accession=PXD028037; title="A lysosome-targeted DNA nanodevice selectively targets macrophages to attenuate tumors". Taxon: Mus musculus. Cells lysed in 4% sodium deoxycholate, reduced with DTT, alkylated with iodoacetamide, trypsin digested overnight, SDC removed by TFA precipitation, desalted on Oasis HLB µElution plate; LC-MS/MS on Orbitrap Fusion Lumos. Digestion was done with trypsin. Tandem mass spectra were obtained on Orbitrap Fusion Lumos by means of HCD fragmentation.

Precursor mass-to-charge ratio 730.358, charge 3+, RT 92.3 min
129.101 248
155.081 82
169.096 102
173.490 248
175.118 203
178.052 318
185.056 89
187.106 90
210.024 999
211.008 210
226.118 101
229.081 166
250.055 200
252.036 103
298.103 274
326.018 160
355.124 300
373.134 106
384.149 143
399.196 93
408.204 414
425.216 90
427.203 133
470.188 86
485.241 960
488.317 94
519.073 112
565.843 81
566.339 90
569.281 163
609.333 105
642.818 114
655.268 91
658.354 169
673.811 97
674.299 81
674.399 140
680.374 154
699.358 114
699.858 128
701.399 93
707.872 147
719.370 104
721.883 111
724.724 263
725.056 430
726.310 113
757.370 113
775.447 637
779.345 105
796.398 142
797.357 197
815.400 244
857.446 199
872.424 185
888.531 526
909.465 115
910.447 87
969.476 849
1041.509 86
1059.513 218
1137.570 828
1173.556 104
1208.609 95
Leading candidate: (+42.01)-ADSGPAGGAALAAPAPGPGSGSTGPR 0.99
Mods: acetylation on the N-terminus
Chemical formula: C91H145N29O34
Monoisotopic mass: 2188.0509 Da
Share of listed intensity explained: 44%
Cleavages seen: 13 of 25
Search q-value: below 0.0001
Species: Mus musculus
Observed mass: 2188.052 Da
Order not fixed by the main ion series: A1-D2, S3-G4, A6-G7, L11-A12, P14-A15, P18-P25
Marked peaks: 485.241 -> y11++; 969.476 -> y11; 1137.570 -> y13; 408.204 -> y9++; 355.124 -> b4-H2O; 298.103 -> b3-H2O; 815.400 -> y9; 175.118 -> y1; 797.357 -> b10; 872.424 -> y10; 229.081 -> b2; 569.281 -> y13++; 796.398 -> y19++; 726.310 -> b9; 373.134 -> b4; 779.345 -> b10-H2O; 169.096 -> PA internal; 226.118 -> GPA internal; 1208.609 -> y14; 399.196 -> y9-H2O++; 655.268 -> b8; 425.216 -> PAGGAA internal; 470.188 -> b5; 155.081 -> GP internal